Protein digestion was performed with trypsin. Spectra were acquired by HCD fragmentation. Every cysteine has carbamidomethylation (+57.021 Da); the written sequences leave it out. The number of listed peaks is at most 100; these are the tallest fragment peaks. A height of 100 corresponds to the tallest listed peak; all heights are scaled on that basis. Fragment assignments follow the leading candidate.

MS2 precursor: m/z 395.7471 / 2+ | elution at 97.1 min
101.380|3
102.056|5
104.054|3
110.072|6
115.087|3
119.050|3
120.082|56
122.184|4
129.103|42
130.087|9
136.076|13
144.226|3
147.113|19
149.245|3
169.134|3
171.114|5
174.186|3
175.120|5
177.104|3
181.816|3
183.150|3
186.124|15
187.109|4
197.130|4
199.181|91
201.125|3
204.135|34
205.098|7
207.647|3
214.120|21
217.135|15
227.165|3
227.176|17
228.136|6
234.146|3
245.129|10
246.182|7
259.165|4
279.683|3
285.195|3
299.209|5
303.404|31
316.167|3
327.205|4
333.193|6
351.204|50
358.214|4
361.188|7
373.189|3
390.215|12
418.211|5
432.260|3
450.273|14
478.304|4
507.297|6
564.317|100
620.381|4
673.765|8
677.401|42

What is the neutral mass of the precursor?
The value is 789.480 Da, the product of (m/z − 1.00728) and 2.

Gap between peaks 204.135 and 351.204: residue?
The gap amounts to 147.069; the matching residue is phenylalanine (F) at residue mass 147.068.

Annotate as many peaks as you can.
y1 +K at 147.113 | y2 +G at 204.135 | y3 +F at 351.204 | y4 +V at 450.273 | y5 +G at 507.297 | y6 +G at 564.317 | y7 +L at 677.401 | b2 +LL at 227.176 | y1-18 at 129.103 | y1-17 at 130.087 | y2-18 at 186.124 | y2-17 at 187.109 | y3-18 at 333.193 | y4-18 at 432.260 | a2 at 199.181 | internal-LG at 171.114 | internal-FG-28 at 177.104 | internal-FG at 205.098 | internal-GGV at 214.120 | internal-LGG at 228.136 | internal-LGGV at 327.205 | internal-GGVF at 361.188 | imm(F) at 120.082

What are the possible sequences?
LLGGVFGK
Probability correct: 0.99

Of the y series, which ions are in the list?
y1, y2, y3, y4, y5, y6 and y7.

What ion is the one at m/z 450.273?
m/z 450.273 represents y4, namely the last 4 residues (VFGK), charge 1+.

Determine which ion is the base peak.
m/z 564.317 is assigned as y6, that is, the last 6 residues (GGVFGK), charge 1+.

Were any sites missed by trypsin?
Missed sites: 0.